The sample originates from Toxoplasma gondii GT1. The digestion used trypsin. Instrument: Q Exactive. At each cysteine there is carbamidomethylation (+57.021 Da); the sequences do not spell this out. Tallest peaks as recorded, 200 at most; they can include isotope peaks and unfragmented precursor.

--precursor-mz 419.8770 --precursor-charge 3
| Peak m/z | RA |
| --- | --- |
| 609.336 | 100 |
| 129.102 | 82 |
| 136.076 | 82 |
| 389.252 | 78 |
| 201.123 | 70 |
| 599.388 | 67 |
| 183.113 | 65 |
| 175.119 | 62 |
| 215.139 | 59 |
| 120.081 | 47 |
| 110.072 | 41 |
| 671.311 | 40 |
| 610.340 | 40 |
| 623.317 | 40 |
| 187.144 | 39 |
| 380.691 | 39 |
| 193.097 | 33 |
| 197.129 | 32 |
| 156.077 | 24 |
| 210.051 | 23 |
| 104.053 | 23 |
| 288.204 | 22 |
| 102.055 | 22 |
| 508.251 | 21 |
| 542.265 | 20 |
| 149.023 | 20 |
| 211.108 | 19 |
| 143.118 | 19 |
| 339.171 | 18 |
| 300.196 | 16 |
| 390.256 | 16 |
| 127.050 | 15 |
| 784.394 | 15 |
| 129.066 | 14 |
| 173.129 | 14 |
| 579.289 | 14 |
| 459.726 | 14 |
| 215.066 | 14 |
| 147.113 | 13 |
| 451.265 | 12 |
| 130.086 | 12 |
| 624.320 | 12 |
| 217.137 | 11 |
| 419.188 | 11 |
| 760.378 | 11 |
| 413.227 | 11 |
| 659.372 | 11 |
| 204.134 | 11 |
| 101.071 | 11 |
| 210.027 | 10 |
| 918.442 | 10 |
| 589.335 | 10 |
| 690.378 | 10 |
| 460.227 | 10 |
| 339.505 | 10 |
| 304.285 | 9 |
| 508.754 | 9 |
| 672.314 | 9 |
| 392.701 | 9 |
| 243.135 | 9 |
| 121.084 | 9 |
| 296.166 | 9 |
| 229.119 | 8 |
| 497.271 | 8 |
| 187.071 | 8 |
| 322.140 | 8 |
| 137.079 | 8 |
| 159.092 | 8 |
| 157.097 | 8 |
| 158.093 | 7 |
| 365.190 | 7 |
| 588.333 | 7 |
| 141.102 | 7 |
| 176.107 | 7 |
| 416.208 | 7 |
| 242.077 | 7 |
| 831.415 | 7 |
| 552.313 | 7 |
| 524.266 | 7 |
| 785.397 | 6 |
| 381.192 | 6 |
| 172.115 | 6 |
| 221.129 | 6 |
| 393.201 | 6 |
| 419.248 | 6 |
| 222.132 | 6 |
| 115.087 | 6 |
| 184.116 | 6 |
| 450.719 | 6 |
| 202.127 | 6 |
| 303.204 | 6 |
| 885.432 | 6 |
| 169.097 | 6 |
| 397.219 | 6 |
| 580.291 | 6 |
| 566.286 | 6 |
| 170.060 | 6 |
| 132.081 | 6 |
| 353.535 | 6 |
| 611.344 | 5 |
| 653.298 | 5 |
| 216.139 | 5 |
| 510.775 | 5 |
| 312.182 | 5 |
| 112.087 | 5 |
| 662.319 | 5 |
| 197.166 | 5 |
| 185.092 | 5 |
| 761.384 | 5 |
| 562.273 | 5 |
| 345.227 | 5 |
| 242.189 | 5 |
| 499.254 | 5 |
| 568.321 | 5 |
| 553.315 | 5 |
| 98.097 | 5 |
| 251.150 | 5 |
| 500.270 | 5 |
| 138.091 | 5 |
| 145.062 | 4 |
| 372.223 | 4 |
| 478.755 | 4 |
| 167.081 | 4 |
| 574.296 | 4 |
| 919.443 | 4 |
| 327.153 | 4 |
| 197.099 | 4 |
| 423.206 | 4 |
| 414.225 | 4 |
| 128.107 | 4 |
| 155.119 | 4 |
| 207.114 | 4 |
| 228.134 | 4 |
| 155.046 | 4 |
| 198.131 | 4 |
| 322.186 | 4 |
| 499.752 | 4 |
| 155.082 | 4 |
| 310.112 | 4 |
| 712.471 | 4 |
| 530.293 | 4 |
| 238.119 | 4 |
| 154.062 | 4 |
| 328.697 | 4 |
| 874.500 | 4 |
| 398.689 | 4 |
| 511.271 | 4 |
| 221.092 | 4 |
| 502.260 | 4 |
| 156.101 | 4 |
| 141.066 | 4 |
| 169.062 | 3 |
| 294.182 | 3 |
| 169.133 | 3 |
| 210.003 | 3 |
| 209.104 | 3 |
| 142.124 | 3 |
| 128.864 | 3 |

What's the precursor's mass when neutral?
Multiplying (m/z − 1.00728) by 3 gives a neutral mass of 1256.609 Da.

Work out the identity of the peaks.
y1 +R 175.119
y2 +I 288.204
y3 +Y 451.265
y4 +D 566.286
y5 +G 623.317
y6 +H 760.378
y6^2+ 380.691
y7 +A 831.415
y7^2+ 416.208
y8 +S 918.442
y8^2+ 459.726
y9^2+ +P 508.251
y9^3+ 339.171
b2 +EI 243.135
b10^2+ 542.265
y1-17 158.093
y8-18^2+ 450.719
y9-18^2+ 499.254
a1 102.055
a2 215.139
int. HGD 310.112
imm H 110.072
imm R-17 112.087
imm Y 136.076
imm Y iso1 137.079
y9^3+ iso1 339.505
y6^2+ iso1 381.192
y8^2+ iso1 460.227
y9-18^2+ iso1 499.752
y9^2+ iso1 508.754
y5 iso1 624.320
y6 iso1 761.384
y8 iso1 919.443

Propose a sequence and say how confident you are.
EIPSAHGDYIR
How sure: high, 99%
Not ruled out: none